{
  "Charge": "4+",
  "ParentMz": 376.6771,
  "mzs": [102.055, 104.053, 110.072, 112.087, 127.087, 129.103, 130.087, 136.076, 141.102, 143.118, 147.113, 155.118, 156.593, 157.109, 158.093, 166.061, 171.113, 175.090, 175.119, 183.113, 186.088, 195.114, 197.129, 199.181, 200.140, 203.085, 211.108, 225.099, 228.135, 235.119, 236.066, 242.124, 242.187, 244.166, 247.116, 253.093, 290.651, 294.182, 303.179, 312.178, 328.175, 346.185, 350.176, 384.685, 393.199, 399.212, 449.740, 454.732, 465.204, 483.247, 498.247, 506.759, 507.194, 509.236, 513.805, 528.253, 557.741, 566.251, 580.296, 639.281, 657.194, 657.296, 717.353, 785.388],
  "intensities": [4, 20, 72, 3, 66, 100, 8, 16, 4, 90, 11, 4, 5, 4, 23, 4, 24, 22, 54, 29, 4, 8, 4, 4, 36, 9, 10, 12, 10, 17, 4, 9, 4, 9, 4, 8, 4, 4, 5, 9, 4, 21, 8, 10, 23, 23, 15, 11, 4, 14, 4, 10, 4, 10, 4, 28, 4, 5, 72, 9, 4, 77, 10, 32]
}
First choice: GLAMNANDHPHGGGR (confident, 99%)
Modifications: none | Elemental formula: C60H94N24O20S | Mass error: -0.3 ppm | Explained intensity: 39% | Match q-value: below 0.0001
Annotated peaks:
175.119	y1
346.185	y4
483.247	y5
242.124	y5++
580.296	y6
290.651	y6++
717.353	y7
509.236	y10++
566.251	y11++
171.113	b2
157.109	y1-H2O
158.093	y1-NH3
328.175	y4-H2O
465.204	y9-NH3++
557.741	y11-NH3++
143.118	a2
104.053	imm M
110.072	imm H
112.087	imm R-NH3

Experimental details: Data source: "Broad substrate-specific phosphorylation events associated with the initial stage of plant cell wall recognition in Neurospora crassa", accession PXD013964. Sampled organism(s): Neurospora crassa. Sample conditions: strain: FGSC 2489; genotype: wild type; medium: Vogel's salts, pre-grown on 2% sucrose; treatment: D-galacturonic acid + L-rhamnose; dose: 1 mM each; time: 2 minute. Proteins were cut into peptides with trypsin. Measured on Q Exactive.